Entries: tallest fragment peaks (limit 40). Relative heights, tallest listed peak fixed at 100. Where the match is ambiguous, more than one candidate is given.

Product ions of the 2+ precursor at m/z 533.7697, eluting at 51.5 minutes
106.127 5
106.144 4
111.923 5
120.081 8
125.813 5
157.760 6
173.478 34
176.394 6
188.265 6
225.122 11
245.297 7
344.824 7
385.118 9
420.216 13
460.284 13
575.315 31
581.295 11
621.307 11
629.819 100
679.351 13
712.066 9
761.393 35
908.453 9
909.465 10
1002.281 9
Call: GTFWDALTR (confident, 99%)
Modifications: none; Chemical formula: C49H71N13O14; Calculated mass: 1065.5243 Da; Precursor mass error: +0.5 ppm; Bonds covered: 4 of 8; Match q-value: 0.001; Organism: Schizosaccharomyces japonicus
Fragment assignments:
106.127 5 n/a
106.144 4 n/a
111.923 5 n/a
120.081 8 imm(F)
125.813 5 n/a
157.760 6 n/a
173.478 34 n/a
176.394 6 n/a
188.265 6 n/a
225.122 11 n/a
245.297 7 n/a
344.824 7 n/a
385.118 9 n/a
420.216 13 n/a
460.284 13 y4
575.315 31 y5
581.295 11 n/a
621.307 11 n/a
629.819 100 n/a
679.351 13 n/a
712.066 9 n/a
761.393 35 y6
908.453 9 y7
909.465 10 n/a
1002.281 9 n/a

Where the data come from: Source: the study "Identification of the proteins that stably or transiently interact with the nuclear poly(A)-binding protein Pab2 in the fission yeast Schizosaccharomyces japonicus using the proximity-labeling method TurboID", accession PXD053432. The sample was prepared from Schizosaccharomyces japonicus. Recorded for this sample: material: vegetative cells; genotype: Pab2-TurboID fusion; treatment: bait: Pab2-TurboID proximity labeling; extract: streptavidin enrichment of biotinylated proteins. Protein cleavage by trypsin. Setup: Orbitrap Fusion, HCD.